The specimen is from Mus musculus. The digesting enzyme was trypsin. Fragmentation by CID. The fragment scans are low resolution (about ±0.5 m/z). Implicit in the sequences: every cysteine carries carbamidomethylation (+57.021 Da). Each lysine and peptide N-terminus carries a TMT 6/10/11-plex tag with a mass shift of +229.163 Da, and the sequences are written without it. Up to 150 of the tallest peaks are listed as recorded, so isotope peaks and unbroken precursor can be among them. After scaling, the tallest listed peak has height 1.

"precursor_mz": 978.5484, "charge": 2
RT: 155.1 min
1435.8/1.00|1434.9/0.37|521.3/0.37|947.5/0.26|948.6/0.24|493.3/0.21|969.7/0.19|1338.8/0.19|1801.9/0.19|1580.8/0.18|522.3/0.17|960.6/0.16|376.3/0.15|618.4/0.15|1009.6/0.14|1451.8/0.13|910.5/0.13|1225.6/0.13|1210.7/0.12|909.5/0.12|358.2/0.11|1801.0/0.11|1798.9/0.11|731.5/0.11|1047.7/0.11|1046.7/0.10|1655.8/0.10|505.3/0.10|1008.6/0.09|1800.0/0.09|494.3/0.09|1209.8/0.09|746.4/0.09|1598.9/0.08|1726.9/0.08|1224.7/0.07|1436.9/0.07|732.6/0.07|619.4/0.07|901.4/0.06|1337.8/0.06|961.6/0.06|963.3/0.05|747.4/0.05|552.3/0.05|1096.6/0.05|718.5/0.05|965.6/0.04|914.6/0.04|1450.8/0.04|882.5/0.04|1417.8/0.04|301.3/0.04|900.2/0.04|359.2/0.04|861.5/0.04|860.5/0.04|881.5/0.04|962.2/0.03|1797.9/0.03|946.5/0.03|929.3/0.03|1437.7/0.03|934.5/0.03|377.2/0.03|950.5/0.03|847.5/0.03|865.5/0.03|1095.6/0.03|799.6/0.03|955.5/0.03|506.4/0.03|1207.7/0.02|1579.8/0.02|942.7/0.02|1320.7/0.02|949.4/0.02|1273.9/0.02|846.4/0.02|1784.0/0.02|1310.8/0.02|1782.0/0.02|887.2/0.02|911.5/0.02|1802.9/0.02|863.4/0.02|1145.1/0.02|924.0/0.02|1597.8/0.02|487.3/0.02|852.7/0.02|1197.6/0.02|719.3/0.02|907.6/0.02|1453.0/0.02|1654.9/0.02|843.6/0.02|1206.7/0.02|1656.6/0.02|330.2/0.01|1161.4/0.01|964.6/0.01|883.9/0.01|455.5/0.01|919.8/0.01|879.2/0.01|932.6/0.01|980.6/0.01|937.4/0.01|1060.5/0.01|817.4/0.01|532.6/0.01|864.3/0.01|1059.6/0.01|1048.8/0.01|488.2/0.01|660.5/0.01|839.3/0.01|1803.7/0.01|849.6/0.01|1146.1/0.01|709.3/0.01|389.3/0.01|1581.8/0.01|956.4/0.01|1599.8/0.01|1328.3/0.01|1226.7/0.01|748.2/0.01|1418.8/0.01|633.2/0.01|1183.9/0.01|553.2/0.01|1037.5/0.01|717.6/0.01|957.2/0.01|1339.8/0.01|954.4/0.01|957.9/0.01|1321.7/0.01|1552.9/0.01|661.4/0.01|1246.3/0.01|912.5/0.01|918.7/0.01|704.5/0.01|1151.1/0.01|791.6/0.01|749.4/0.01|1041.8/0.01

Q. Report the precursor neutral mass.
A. Applying (m/z − 1.00728) × 2 yields 1955.082 Da.

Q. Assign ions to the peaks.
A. 358.2 is y1-H2O, 376.3 is y1, 377.2 is y1 isotope, 618.4 is b3, 619.4 is y3, 718.5 is a4, 746.4 is b4, 747.4 is b4 isotope, 799.6 is y11++, 860.5 is y5, 965.6 is b6-NH3, 969.7 is precursor-H2O++, 1096.6 is b7, 1207.7 is b8-NH3, 1210.7 is y8, 1224.7 is b8, 1337.8 is b9, 1338.8 is y9, 1339.8 is y9 isotope, 1579.8 is y11-H2O, 1580.8 is b11, 1581.8 is b11 isotope

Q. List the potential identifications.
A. ECVQVHNQLRSK
Confidence in the match: 0.98

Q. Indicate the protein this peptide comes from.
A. Glioma pathogenesis-related protein 1 (Glipr1, Q9CWG1), residues 36 to 47.

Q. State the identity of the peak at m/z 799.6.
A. m/z 799.6 is identified as y11++, representing the last 11 residues (CVQVHNQLRSK), charge 2+.